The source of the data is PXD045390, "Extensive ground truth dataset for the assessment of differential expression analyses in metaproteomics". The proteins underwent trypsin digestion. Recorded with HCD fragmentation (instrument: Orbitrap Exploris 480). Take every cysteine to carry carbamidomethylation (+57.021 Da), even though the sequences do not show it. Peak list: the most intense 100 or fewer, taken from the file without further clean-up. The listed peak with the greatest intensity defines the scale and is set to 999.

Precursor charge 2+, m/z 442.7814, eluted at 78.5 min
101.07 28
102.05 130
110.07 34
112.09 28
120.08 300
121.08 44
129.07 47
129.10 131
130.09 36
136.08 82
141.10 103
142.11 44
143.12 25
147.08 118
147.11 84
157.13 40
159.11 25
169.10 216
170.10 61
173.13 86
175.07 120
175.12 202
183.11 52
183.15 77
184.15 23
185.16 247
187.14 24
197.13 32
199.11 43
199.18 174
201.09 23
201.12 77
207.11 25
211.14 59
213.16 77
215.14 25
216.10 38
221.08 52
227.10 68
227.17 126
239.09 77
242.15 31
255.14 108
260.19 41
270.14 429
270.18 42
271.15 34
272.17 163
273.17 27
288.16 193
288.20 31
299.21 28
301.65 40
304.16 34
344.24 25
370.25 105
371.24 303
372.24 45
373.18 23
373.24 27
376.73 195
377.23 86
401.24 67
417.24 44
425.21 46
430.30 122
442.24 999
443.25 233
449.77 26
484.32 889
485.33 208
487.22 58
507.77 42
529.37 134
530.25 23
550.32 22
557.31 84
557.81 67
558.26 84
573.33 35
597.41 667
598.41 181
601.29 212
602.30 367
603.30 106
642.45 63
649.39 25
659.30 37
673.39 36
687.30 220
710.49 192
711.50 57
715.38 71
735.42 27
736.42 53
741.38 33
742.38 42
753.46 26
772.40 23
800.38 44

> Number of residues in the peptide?
Number of residues: 8.

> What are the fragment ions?
y4 = 484.32, y5 = 597.41, b3-H2O = 270.14, y3 = 371.24, y4 M+1 = 485.33, y1 = 175.12, b3 = 288.16, y6 = 710.49, y5 M+1 = 598.41, y2 = 272.17, b2 = 175.07, a2 = 147.08, y2-NH3 = 255.14, b4 = 401.24, y6 M+1 = 711.50, b3-H2O M+1 = 271.15, Imm-R-NH3 = 112.09, y5^2 = 299.21, y2 M+1 = 273.17

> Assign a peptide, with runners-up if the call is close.
SSLLLVPR
Match confidence: firm, 99%
Looks chimeric with: TRDGGAEIVGLLK, 3+, precursor 443.59. Ions: y1 = 147.11, y2 = 260.19, b3 = 373.18, y4 = 430.30, y5 = 529.37, b6 = 558.26, y6 = 642.45, b7 = 687.30, b8 = 800.38